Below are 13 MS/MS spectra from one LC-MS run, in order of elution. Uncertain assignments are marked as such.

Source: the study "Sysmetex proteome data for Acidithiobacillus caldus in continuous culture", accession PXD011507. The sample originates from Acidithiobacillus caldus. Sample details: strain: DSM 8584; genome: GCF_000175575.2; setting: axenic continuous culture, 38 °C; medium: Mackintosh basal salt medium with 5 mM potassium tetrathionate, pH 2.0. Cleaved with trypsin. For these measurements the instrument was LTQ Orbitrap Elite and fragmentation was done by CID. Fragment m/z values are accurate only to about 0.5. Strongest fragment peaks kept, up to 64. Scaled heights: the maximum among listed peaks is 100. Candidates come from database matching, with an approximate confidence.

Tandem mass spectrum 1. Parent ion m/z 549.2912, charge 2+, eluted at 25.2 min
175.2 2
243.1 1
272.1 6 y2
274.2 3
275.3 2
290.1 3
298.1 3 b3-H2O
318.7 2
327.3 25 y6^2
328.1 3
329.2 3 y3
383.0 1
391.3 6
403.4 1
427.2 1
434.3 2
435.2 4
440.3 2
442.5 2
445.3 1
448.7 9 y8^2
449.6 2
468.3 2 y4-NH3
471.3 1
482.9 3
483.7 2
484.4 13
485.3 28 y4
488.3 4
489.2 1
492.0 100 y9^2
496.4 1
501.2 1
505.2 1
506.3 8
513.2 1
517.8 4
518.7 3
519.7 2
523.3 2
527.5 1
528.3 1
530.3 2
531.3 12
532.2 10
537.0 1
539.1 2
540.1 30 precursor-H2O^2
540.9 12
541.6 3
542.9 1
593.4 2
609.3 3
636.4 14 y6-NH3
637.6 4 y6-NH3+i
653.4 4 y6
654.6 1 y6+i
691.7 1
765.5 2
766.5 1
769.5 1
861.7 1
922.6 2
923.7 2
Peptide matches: {"DSLEPARGPR": "98%"}
Calculated monoisotopic mass: 1096.5625 Da
Error: +4.8 ppm
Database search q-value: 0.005
Precursor neutral mass: 1096.568 Da
Residues the ladder does not order: L3-E4, P5-A6, P9-R10

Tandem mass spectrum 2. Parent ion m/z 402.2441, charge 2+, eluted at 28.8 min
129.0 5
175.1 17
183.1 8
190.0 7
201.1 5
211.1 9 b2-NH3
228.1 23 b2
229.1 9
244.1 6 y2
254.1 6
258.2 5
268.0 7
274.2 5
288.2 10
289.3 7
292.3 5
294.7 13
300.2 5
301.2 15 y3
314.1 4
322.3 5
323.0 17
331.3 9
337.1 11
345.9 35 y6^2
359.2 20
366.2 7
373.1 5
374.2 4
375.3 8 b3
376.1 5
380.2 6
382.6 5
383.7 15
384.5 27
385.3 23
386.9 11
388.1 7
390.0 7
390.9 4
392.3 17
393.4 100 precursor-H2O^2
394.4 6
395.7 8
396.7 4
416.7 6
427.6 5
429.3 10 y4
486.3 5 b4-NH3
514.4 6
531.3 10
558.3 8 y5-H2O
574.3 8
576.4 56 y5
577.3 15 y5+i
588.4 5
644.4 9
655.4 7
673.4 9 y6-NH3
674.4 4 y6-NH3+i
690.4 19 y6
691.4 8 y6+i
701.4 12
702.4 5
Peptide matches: {"LNFKGPK": "80%"}
Precursor neutral mass: 802.474 Da

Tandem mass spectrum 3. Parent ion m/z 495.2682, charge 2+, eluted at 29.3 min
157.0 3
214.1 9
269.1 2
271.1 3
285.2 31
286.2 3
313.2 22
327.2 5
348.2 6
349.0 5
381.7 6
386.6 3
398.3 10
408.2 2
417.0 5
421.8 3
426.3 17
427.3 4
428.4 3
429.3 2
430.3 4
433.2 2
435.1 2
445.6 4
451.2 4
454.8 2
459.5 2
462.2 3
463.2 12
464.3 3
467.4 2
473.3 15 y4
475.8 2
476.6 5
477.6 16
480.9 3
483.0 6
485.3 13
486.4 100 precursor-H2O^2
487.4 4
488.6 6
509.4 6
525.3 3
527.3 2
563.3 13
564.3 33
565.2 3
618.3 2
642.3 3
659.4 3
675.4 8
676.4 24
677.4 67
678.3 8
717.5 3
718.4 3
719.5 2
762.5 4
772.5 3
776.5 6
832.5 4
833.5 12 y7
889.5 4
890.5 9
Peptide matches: {"RNFVSPNR": "30%", "RAQESRSR": "30%"}
Precursor neutral mass: 988.522 Da

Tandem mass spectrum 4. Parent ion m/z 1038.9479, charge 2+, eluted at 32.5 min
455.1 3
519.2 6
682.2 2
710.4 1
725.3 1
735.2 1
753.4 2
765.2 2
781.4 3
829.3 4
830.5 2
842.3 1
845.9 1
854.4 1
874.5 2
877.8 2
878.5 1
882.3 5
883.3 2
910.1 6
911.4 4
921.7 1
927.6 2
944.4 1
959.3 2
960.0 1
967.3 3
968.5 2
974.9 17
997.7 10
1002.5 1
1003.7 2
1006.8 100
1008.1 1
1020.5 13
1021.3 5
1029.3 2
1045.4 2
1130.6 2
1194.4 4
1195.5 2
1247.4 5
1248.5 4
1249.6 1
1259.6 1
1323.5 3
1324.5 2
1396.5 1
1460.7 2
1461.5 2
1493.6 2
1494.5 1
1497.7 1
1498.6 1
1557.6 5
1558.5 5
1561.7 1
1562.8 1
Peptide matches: no peptide assigned
Precursor neutral mass: 2075.881 Da

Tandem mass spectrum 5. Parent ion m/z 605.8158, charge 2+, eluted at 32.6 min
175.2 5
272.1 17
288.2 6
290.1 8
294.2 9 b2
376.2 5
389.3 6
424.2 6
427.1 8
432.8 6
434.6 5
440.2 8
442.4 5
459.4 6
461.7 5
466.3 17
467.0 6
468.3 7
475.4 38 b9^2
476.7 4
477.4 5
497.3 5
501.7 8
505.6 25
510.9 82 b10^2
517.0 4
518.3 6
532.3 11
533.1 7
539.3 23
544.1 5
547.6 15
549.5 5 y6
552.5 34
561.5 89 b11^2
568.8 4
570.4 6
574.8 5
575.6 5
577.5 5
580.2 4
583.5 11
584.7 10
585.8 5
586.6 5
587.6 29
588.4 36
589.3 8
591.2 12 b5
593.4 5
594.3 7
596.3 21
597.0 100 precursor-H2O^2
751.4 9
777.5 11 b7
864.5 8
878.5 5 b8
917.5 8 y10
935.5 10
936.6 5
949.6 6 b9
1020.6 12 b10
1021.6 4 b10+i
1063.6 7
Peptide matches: {"HRPSIADTAATA": "85%"}
Calculated monoisotopic mass: 1209.6102 Da
Error: +5.7 ppm
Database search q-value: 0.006
Precursor neutral mass: 1209.617 Da
Residues the ladder does not order: H1-R2, P3-I5

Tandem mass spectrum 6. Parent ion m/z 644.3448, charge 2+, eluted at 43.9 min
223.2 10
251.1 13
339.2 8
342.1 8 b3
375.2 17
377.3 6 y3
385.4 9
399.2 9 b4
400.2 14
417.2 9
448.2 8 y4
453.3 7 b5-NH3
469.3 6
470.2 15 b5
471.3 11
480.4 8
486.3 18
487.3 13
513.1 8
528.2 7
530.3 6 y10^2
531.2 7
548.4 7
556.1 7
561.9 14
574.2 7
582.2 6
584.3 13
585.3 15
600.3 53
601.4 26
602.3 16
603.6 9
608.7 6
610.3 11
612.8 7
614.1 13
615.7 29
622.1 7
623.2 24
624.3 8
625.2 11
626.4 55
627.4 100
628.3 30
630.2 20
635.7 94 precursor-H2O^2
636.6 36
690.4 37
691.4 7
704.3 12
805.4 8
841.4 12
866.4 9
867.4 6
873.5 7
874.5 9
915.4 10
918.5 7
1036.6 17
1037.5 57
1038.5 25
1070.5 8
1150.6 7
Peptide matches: {"LDIGAIEQAETK": "45%"}
Precursor neutral mass: 1286.675 Da

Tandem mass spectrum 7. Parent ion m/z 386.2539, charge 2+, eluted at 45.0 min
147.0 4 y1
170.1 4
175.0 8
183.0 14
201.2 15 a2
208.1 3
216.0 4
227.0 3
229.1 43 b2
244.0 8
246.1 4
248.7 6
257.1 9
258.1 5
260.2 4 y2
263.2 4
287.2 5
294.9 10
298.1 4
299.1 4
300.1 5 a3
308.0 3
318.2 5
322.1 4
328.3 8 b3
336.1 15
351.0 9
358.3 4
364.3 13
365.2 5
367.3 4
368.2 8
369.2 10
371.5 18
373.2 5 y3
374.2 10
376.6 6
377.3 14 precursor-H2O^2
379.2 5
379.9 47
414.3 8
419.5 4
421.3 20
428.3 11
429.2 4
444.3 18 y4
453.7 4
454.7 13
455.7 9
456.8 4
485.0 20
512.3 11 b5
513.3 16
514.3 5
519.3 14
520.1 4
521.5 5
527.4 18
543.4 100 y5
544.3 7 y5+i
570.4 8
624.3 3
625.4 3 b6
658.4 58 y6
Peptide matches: {"IDVALLK": "95%"}
Calculated monoisotopic mass: 770.4902 Da
Error: +4.0 ppm
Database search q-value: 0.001
Precursor neutral mass: 770.493 Da
Residues the ladder does not order: none

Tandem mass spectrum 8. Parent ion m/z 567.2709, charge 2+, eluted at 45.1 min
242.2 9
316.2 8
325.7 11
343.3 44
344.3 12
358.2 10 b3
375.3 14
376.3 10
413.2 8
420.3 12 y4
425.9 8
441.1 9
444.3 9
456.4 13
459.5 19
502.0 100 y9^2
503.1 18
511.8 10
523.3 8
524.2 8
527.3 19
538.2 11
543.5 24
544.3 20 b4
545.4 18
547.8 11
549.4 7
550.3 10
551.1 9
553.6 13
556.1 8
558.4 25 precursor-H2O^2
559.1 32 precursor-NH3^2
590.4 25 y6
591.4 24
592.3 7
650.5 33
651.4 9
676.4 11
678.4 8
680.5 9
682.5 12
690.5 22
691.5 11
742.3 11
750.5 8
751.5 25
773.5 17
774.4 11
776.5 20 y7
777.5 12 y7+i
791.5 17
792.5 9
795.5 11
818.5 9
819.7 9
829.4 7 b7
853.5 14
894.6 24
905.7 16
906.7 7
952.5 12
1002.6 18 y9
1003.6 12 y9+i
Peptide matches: {"MPEWGLDASK": "90%"}
Calculated monoisotopic mass: 1132.5223 Da
Error: +4.4 ppm
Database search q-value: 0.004
Precursor neutral mass: 1132.527 Da
Residues the ladder does not order: P2-E3, G5-L6, A8-K10

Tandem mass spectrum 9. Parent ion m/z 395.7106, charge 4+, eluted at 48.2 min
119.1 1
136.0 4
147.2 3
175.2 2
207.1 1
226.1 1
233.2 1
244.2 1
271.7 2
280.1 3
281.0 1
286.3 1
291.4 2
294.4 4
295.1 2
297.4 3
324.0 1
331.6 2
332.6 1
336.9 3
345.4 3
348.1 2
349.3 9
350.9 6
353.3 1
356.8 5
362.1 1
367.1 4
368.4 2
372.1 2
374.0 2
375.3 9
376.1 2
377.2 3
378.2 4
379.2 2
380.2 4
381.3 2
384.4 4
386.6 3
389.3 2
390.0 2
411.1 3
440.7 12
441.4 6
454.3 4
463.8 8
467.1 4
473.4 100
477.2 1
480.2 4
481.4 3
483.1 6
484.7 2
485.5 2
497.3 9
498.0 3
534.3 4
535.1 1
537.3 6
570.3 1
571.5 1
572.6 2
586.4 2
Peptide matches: none found
Precursor neutral mass: 1578.813 Da

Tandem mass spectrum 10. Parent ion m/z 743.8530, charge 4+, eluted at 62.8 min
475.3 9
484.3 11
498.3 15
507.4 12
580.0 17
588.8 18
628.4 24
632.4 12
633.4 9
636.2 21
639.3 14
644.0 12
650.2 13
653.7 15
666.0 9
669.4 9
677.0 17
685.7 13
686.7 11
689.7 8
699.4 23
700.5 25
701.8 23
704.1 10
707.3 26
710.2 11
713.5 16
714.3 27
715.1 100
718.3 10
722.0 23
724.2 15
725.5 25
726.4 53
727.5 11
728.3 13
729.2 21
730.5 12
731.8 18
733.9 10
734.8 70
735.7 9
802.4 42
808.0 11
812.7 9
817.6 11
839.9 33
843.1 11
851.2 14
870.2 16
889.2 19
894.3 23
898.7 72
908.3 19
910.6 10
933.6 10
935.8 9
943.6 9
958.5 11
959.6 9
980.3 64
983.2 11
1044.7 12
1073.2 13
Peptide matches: unidentified
Precursor neutral mass: 2971.383 Da

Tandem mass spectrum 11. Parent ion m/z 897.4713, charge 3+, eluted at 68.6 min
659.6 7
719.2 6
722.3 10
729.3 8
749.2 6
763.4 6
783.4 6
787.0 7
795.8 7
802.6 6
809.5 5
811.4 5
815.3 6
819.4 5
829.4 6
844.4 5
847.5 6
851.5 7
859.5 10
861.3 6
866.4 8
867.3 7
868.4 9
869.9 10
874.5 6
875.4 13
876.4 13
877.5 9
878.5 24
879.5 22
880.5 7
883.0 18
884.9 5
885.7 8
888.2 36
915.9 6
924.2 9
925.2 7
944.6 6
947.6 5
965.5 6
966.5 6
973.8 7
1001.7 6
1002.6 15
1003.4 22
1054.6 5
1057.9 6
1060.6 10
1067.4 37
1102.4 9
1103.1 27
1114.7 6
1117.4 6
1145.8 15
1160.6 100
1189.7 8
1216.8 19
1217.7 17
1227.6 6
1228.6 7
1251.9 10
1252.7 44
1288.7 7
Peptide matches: unknown
Precursor neutral mass: 2689.392 Da

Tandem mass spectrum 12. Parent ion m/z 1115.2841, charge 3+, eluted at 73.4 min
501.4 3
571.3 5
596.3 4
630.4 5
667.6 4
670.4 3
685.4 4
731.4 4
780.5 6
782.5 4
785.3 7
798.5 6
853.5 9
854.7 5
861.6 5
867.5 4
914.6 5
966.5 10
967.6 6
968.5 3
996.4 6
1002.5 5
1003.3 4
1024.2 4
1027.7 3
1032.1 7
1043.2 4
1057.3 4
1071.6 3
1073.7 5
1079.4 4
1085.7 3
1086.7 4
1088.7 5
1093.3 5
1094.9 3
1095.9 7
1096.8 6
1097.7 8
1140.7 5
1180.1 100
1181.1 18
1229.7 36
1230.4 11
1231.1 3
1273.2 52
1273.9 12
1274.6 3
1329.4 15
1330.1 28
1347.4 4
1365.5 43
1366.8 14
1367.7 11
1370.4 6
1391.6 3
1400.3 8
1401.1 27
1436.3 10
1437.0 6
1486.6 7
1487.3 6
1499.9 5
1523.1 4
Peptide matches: none found
Precursor neutral mass: 3342.830 Da

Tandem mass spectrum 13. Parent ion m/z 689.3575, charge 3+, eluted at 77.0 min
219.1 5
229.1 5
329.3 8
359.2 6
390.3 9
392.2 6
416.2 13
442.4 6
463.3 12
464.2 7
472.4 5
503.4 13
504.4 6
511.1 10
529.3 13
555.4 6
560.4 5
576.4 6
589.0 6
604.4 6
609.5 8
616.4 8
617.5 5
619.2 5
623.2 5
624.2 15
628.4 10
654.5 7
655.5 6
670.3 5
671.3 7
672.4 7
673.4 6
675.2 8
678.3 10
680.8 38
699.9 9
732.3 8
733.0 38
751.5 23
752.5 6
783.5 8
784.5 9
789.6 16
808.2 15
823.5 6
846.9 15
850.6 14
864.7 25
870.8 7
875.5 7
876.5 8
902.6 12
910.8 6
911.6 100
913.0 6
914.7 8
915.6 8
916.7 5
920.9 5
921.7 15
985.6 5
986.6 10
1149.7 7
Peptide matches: no confident match
Precursor neutral mass: 2065.051 Da